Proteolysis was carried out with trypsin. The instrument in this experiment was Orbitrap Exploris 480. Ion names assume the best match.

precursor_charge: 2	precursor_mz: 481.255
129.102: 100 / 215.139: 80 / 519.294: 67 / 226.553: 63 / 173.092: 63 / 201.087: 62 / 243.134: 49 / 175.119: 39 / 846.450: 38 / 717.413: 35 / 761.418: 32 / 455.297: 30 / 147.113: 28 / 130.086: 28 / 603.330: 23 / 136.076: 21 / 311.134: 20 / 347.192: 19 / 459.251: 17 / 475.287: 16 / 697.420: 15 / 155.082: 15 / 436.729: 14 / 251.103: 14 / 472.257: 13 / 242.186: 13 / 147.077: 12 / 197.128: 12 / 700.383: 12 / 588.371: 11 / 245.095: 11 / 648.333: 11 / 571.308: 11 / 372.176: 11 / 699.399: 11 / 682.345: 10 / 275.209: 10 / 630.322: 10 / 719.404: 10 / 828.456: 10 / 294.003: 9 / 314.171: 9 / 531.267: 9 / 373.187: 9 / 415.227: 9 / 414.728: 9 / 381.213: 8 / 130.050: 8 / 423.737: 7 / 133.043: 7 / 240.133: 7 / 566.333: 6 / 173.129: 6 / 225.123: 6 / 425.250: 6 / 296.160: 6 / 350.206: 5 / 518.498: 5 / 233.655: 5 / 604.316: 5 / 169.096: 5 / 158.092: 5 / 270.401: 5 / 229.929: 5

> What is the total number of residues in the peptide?
Length: 8 residues.

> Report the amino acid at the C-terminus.
Lysine, symbol K.

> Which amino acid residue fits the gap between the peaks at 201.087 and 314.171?
Peak-to-peak difference 113.084; matches leucine or isoleucine (L/I), residue mass 113.084.

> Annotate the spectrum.
147.113 (y1); 275.209 (y2); 519.294 (y4); 648.333 (y5); 761.418 (y6); 381.213 (y6 2+); 201.087 (b2); 314.171 (b3); 129.102 (y1-H2O); 130.086 (y1-NH3); 455.297 (y4-CH4SO); 630.322 (y5-H2O); 697.420 (y6-CH4SO); 436.729 (y7-H2O 2+); 296.160 (b3-H2O); 173.092 (a2); 372.176 (internal-ELE); 373.187 (internal-PM[+15.9949]K)

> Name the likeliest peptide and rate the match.
AELEPM[+15.9949]KK
Match confidence: 0.98

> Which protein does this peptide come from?
Uncharacterized protein (Ferpe_1343, H9UD27), residues 609 to 616.

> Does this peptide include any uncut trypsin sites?
1, on the C-terminal side of K7.

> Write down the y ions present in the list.
y1, y2, y4, y5 and y6.